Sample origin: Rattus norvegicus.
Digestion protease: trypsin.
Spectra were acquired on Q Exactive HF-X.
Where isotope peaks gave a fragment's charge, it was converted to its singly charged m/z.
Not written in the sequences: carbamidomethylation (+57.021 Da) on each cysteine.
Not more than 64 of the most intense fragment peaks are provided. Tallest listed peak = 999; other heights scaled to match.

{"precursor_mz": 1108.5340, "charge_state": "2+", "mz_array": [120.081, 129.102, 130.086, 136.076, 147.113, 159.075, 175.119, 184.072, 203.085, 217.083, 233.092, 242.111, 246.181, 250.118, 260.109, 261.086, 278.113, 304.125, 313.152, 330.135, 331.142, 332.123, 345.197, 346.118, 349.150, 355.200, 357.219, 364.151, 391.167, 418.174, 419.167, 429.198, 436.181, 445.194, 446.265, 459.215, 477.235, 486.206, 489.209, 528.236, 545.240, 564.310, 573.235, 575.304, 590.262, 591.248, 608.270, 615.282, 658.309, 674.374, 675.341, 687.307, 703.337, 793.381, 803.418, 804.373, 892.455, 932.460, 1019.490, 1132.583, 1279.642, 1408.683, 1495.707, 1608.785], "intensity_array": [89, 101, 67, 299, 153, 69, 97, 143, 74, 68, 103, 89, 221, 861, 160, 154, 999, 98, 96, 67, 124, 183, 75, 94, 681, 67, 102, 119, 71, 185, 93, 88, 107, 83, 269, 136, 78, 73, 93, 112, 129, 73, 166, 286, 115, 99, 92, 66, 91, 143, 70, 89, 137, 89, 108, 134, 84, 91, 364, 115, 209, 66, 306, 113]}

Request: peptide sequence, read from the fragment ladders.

The precursor m/z of 1108.5340 at charge 2+ translates to a neutral mass of 2215.053 Da.

From a start of water plus a proton (19.018), the y ions read from the C-terminal end:
y1 147.113: +128.095 = K
y2 246.181: +99.068 = V
y4 446.265: +200.084 = perhaps A + E (order unknown)
y5 575.304: +129.039 = E
y6 674.374: +99.070 = V
y7 803.418: +129.044 = E
y8 932.460: +129.042 = E
y9 1019.490: +87.030 = S
y10 1132.583: +113.093 = L/I
y11 1279.642: +147.059 = F
y12 1408.683: +129.041 = E
y13 1495.707: +87.024 = S
y14 1608.785: +113.078 = L/I
Subtract the last y ion from the whole peptide (MH+): 607.28 = residues not identified by this step

From the N-terminus, the b series, with one proton (1.007) as its origin:
b2 278.113: +277.106 = perhaps N + Y (order unknown)
b3 349.150: +71.037 = A
b4 436.181: +87.031 = S
b6 608.270: +172.089 = perhaps A + T (order unknown)

Partial sequence: <gap 277.106>AS<gap 172.089>LSEFLSEEVE<gap 200.084>VK. Any L could be I.

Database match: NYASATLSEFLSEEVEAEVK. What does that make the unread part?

277.106: NY, 277.106 by calculation
172.089: AT, 172.085 by calculation
200.084: AE, 200.080 by calculation
The peptide's calculated mass is 2215.053 Da.

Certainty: confident
Annotated peaks:
mz,ion
120.08,immonium F
129.10,y1-H2O
130.09,y1-NH3
136.08,immonium Y
147.11,y1
159.08,internal AS
217.08,internal SE
246.18,y2
250.12,a2
261.09,b2-NH3
278.11,b2
331.14,b3-H2O
332.12,b3-NH3
349.15,b3
357.22,y3-H2O
364.15,internal SEF
418.17,b4-H2O
429.20,internal EVEA
436.18,b4
445.19,internal SEEV
446.27,y4
477.24,internal LSEF
489.21,b5-H2O
575.30,y5
590.26,b6-H2O
591.25,b6-NH3
608.27,b6
674.37,y6
703.34,b7-H2O
803.42,y7
932.46,y8
1019.49,y9
1132.58,y10
1279.64,y11
1408.68,y12
1495.71,y13
1608.79,y14